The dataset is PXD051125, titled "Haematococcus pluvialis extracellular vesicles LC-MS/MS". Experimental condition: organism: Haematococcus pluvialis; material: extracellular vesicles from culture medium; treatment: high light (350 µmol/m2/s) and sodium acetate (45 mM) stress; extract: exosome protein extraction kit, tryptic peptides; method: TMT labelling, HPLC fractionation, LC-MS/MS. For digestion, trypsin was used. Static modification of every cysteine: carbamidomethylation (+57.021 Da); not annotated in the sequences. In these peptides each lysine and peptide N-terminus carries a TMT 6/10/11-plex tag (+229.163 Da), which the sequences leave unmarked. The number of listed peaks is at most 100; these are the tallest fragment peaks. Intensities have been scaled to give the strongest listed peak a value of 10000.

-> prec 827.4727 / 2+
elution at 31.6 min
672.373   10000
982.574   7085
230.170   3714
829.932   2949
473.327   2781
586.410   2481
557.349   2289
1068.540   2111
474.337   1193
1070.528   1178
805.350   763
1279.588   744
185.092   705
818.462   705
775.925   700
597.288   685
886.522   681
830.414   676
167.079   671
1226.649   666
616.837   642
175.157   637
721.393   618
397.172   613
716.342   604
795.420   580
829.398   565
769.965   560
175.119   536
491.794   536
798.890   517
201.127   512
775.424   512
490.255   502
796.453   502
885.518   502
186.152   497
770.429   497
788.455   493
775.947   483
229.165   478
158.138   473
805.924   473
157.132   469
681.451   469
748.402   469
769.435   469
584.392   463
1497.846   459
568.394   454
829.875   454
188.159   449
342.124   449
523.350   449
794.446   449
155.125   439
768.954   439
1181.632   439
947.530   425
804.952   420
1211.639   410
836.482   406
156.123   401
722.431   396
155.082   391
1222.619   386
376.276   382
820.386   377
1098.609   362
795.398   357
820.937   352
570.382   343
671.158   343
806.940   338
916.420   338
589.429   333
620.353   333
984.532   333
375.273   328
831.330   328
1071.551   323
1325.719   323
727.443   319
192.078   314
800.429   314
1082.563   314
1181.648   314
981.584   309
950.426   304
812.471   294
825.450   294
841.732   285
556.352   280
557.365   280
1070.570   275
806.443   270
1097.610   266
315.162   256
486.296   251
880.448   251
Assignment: VVEDPPSDIPK (confidence 0.99)
PTMs: only the fixed ones
Bond coverage: 8 of 10
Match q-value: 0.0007
Source protein: GCK domain-containing protein (HaLaN_22812, A0A6A0A418)
Location: 2-12
Order not shown by the fragments: P6-D8
Peak identities:
185.092	internal-PS
230.170	whole tag
376.276	y1
397.172	internal-DPPS
473.327	y2
491.794	y7++
557.349	b3
586.410	y3
672.373	b4
769.435	b5
818.462	precursor-H2O++
885.518	y6
982.574	y7
1068.540	b8
1097.610	y8
1098.609	y8 13C
1181.632	b9
1226.649	y9
1325.719	y10